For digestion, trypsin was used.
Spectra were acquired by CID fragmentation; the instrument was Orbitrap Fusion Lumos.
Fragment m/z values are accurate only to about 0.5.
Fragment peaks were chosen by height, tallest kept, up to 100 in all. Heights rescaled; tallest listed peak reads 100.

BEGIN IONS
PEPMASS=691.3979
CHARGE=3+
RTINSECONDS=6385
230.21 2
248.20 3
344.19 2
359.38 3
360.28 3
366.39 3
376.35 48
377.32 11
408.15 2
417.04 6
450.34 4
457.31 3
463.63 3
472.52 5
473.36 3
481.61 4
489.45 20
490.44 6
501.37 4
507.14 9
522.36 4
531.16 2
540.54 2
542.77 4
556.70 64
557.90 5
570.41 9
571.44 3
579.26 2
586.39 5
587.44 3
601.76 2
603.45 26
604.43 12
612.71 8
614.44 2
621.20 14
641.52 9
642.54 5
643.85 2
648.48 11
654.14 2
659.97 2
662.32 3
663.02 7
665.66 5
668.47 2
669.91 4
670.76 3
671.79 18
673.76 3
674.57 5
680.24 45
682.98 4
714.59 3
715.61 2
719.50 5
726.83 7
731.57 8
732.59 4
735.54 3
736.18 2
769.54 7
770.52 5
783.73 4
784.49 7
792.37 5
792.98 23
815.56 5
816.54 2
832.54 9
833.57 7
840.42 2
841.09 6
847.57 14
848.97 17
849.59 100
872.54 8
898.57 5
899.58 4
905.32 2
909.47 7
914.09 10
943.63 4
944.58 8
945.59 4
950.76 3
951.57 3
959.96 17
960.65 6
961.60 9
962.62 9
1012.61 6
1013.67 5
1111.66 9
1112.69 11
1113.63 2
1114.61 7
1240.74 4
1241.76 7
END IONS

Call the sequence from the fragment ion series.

The 3+ precursor at m/z 691.3979 corresponds to a neutral mass of 2071.172 Da.

y ladder as read from the C-terminus, with water plus a proton (19.018) as the base:
y1 376.35: +357.33 = K(+229.16)
y2 489.45: +113.10 = L/I
y3 603.45: +114.00 = N
y4 731.57: +128.12 = Q
y5 832.54: +100.97 = T
y6 961.60: +129.06 = E
MH+ minus the last y ion: 1110.58 = a gap, not read here

We read the b series from the N-terminus, starting from a proton (1.007):
b1 344.19: +343.18 = N with the terminal +229.16
b2 457.31: +113.12 = L/I
b3 570.41: +113.10 = L/I
b4 641.52: +71.11 = A
b5 769.54: +128.02 = Q
b6 898.57: +129.03 = E
b7 1012.61: +114.04 = N
b8 1111.66: +99.05 = V
b9 1240.74: +129.08 = E

For the matched peptide, [TMT6plex]-NLLAQENVETQNLK[TMT6plex], the calculated mass is 2071.168 Da. Caveat: nothing in these steps tells L from I.

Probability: 0.99
Ions assigned:
344.19: b1
376.35: y1
377.32: y1+i
457.31: b2
489.45: y2
490.44: y2+i
507.14: b7(2+)
556.70: b8(2+)
570.41: b3
571.44: b3+i
586.39: y3-NH3
603.45: y3
604.43: y3+i
621.20: b9(2+)
641.52: b4
642.54: b4+i
671.79: b10(2+)
731.57: y4
732.59: y4+i
769.54: b5
815.56: y5-NH3
816.54: y5-NH3+i
832.54: y5
848.97: b13(2+)
898.57: b6
943.63: y6-H2O
944.58: y6-NH3
945.59: y6-NH3+i
961.60: y6
1012.61: b7
1111.66: b8
1240.74: b9